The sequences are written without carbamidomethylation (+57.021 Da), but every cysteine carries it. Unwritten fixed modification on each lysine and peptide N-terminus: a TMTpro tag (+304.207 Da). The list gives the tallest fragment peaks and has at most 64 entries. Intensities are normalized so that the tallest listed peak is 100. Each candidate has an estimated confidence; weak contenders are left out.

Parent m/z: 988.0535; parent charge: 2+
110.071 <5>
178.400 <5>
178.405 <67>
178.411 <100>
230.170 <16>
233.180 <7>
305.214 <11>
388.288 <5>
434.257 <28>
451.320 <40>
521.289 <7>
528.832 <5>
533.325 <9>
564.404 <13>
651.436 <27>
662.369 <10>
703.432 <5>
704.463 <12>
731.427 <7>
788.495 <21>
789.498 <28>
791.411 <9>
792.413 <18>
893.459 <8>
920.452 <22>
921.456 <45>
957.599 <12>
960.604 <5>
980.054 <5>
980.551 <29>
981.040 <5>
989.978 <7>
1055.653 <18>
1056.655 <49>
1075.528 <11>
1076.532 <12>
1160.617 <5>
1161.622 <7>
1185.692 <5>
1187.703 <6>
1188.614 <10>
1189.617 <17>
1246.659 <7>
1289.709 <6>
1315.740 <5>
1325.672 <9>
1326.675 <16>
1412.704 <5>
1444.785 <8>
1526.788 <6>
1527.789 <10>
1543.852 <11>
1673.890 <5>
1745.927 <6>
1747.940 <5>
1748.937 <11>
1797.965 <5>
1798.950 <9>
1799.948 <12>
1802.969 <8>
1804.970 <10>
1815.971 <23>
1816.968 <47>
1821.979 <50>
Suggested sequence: EVEEEPGIHSLK [0.99]
Calculated mass: 1974.0919 Da
Error: +0.3 ppm
Backbone bonds with an ion: 9 of 11
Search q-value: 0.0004
Organism: Homo sapiens
Precursor neutral mass: 1974.092 Da
Order taken from the database: P6-I8
Fragment assignments: 451.320 = y1 +K | 564.404 = y2 +L | 651.436 = y3 +S | 788.495 = y4 +H | 1055.653 = y7 +PGI | 434.257 = b1 +E | 533.325 = b2 +V | 662.369 = b3 +E | 791.411 = b4 +E | 920.452 = b5 +E | 110.071 = imm(H) | 305.214 = cleaved tag

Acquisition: Sample species: Homo sapiens. Proteins were proteolysed with trypsin. Instrument used: Orbitrap Fusion Lumos. Fragmentation used: HCD.